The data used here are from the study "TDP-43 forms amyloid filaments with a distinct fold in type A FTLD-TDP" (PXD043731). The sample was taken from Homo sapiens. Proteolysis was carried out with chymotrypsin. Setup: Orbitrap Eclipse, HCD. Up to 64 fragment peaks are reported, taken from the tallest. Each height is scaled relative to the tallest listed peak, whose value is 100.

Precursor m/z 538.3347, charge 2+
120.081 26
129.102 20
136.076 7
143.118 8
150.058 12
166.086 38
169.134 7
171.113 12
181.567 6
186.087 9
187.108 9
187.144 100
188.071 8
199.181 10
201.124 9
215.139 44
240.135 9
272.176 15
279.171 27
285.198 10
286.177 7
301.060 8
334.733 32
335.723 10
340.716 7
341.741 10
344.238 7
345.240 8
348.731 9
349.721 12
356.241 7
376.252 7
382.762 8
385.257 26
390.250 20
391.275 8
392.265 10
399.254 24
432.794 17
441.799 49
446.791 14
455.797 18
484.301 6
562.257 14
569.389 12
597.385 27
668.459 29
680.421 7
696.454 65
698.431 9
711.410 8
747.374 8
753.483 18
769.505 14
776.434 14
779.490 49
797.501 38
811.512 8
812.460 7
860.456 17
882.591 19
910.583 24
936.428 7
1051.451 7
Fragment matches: {"b6": 696.454, "b7-H2O": 779.490, "y1": 166.086, "b7": 797.501, "a6": 668.459, "y2": 279.171, "b5": 597.385, "immonium F": 120.081, "b7²⁺": 399.254, "b8": 910.583, "b7-H2O²⁺": 390.250, "a8": 882.591, "b8²⁺": 455.797, "a7": 769.505, "b8-H2O²⁺": 446.791, "a5": 569.389, "b6²⁺": 348.731, "b3": 356.241, "b4": 484.301}
Leading candidate: AKRQLVTLF
Probability correct: 0.99
Modifications: none | Molecular formula: C50H86N14O12 | Theoretical neutral mass: 1074.6550 Da | Precursor error: -0.1 ppm | Explained intensity: 42%